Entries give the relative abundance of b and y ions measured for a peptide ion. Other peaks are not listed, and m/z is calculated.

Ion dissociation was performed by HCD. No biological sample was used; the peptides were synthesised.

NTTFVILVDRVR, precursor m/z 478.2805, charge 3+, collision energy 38
175.119 53 y1
215.648 50 y3^2
216.098 22 b2
273.161 3 y4^2
274.187 13 y2
317.146 2 b3
322.696 10 y5^2
379.238 42 y6^2
430.288 42 y3
435.780 97 y7^2
485.314 95 y8^2
545.315 8 y4
558.848 100 y9^2
609.372 61 y10^2
644.384 15 y5
659.896 10 y11^2
757.468 20 y6
870.552 9 y7
969.620 4 y8

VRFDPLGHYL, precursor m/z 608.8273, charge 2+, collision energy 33
132.102 2 y1
256.177 2 b2
295.165 11 y2
308.166 1 b5^2
393.219 1 b7^2
403.245 1 b3
432.224 6 y3
461.748 40 b8^2
489.246 4 y4
518.272 52 b4
543.280 9 b9^2
559.293 1 y9^2
602.330 1 y5
615.325 4 b5
699.382 9 y6
728.409 14 b6
785.430 100 b7
922.489 22 b8
961.478 1 y8

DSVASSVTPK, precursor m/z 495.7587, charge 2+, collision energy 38
147.113 20 y1
203.066 22 b2
244.166 100 y2
302.135 8 b3
345.213 26 y3
373.172 2 b4
444.282 2 y4
531.314 7 y5
618.346 22 y6
689.383 52 y7
788.451 3 y8

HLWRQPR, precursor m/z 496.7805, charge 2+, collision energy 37
175.119 96 y1
251.150 100 b2
272.172 52 y2
371.709 13 y5^2
428.251 16 y6^2
742.411 13 y5

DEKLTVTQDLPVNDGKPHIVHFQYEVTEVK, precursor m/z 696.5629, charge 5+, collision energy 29
147.113 8 y1
245.077 5 b2
246.181 9 y2
373.172 2 b3
394.213 3 b7^2
458.243 3 b8^2
476.271 2 y4
486.256 6 b4
498.256 1 y8^2
515.756 8 b9^2
585.304 14 b16^3
587.304 8 b5
637.676 3 y16^3
640.320 6 y10^2
663.341 1 b18^3
676.018 2 y17^3
686.372 13 b6
689.854 3 y11^2
704.383 3 y6
714.032 10 y18^3
746.396 6 y12^2
747.055 8 y19^3
779.406 73 y20^3
779.745 100 b21^3
787.420 7 b7
817.101 7 y21^3
855.443 6 y22^3
863.452 11 y14^2
867.446 4 y7
956.010 4 y16^2
995.504 3 y8
1013.523 3 y17^2
1030.505 19 b9
1070.545 7 y18^2
1142.573 3 y9
1143.589 4 b10
1168.605 3 y20^2
1169.114 3 b21^2
1279.632 2 y10
1378.700 2 y11

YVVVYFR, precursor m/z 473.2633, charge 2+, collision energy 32
175.119 10 y1
263.139 28 b2
322.187 4 y2
362.207 6 b3
461.276 1 b4
485.251 22 y3
584.319 35 y4
683.388 100 y5
782.456 11 y6

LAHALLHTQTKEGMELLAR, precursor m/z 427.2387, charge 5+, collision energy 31
175.119 48 y1
180.124 7 y3^2
185.128 14 b2
246.156 88 y2
322.187 20 b3
359.240 100 y3
378.729 3 b7^2
393.224 10 b4
429.253 2 b8^2
448.586 5 b12^3
467.593 5 b13^3
472.324 20 y4
506.309 12 b5
543.806 5 b10^2
554.287 5 b15^3
601.367 5 y5
619.393 8 b6
700.886 2 b13^2
985.558 1 b9

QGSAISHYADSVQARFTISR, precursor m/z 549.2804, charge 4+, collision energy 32
175.119 23 y1
425.748 4 y7^2
489.778 19 y8^2
539.312 6 y9^2
544.273 7 b6
550.950 41 y14^3
579.960 92 y15^3
582.828 30 y10^2
617.655 45 y16^3
640.341 40 y11^2
641.334 30 y17^3
670.345 18 y18^3
675.860 82 y12^2
689.352 40 y19^3
757.392 100 y13^2
825.921 8 y14^2
869.437 19 y15^2
961.498 7 y17^2